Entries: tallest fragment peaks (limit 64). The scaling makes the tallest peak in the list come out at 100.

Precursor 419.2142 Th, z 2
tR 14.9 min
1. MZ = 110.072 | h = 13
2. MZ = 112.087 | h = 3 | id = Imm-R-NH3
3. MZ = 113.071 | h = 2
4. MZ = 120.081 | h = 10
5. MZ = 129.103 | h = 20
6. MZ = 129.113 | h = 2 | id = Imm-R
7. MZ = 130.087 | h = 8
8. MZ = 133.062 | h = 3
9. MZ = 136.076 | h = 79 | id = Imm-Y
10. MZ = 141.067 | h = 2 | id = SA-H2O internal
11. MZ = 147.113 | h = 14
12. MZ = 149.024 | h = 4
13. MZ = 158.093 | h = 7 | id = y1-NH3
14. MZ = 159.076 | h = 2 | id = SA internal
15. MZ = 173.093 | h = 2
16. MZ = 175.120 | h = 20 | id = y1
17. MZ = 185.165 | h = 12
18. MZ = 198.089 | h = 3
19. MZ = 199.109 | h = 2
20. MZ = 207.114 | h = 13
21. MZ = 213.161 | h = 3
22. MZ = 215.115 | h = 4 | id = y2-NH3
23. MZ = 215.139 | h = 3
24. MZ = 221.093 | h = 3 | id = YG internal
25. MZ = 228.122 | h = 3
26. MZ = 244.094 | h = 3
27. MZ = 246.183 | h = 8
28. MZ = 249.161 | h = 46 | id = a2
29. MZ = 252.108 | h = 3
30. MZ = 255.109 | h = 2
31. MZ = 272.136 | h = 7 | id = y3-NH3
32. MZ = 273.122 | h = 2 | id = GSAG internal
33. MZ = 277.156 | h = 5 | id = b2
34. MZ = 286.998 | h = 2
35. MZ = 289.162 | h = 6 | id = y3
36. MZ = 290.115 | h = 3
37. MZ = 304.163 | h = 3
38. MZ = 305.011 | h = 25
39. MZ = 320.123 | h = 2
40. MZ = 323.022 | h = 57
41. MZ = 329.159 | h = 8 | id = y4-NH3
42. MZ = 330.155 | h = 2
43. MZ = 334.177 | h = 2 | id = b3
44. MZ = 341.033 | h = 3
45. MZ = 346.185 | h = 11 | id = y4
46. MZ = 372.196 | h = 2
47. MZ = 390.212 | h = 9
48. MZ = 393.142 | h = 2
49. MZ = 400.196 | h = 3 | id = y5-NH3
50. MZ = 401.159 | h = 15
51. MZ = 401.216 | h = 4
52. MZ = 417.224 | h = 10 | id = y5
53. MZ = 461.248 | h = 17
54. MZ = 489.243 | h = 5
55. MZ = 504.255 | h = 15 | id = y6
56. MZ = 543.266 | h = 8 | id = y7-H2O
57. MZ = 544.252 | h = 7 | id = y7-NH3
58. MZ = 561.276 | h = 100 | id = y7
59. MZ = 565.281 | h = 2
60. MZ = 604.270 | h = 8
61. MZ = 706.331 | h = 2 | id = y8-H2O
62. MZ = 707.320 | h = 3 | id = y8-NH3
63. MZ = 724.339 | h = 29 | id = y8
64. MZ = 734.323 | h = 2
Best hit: LYGSAGGGR [0.99]
Mods: none | Molecular formula: C35H56N12O12 | Bond coverage: 7 of 8 | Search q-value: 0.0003 | From protein: RNA-binding protein lark (lark, Q94901) | Order taken from the database: none

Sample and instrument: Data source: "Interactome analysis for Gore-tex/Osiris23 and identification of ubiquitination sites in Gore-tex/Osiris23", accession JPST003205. The material is from Drosophila melanogaster. The proteins were cleaved with trypsin.